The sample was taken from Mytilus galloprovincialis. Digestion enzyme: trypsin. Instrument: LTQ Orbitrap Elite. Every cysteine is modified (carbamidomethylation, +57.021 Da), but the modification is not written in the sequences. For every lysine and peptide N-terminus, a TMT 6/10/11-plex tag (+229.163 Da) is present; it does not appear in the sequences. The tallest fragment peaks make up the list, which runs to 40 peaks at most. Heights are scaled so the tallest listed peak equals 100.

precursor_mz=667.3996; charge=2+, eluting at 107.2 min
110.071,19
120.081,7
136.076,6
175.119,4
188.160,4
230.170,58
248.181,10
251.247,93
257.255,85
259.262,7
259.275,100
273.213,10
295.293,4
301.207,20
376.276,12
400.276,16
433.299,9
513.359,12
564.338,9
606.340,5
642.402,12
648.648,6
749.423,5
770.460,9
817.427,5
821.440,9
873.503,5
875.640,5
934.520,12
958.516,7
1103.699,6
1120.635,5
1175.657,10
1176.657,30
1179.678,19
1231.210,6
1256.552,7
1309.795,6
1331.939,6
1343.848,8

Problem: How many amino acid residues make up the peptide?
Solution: 8 residues in total.

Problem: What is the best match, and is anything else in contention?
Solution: AVLEQMGK - 0.99

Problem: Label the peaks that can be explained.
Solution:
* 230.170 = whole tag
* 273.213 = a1
* 301.207 = b1
* 376.276 = y1
* 400.276 = b2
* 433.299 = y2
* 513.359 = b3
* 564.338 = y3
* 642.402 = b4
* 770.460 = b5
* 821.440 = y5
* 934.520 = y6
* 958.516 = b7

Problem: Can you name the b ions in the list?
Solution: b1, b2, b3, b4, b5 and b7.